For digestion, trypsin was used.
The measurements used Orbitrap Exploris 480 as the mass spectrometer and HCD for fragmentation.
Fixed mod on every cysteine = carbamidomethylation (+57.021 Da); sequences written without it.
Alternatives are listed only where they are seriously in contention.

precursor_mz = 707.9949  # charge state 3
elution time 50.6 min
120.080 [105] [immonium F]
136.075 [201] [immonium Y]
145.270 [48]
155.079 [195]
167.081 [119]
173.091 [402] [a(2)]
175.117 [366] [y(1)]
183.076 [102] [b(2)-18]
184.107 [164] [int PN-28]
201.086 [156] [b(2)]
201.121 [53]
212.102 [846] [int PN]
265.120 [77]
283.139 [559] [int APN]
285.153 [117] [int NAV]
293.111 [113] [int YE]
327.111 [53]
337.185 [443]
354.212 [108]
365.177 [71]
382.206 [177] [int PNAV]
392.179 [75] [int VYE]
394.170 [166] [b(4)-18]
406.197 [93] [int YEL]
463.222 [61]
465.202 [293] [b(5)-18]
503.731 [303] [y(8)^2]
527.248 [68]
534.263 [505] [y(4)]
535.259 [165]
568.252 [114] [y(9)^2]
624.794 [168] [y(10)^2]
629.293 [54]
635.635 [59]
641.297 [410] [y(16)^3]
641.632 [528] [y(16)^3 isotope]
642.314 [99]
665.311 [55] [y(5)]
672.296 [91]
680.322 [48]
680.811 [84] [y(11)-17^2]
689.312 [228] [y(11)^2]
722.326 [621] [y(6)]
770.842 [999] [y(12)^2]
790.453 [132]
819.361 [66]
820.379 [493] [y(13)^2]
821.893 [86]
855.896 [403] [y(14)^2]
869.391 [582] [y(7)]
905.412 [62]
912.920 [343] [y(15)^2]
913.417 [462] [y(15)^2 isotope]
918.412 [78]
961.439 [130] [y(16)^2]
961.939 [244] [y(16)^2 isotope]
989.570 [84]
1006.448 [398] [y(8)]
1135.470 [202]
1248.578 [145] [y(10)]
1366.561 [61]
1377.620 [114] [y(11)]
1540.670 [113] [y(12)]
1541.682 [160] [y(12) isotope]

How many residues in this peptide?
Its length is 18 residues.

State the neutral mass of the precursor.
Mass (neutral) 2120.963 Da, computed as (m/z − 1.00728) × 3.

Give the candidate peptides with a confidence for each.
EAPNAVYELEHFGMPFDR
Posterior probability: 0.99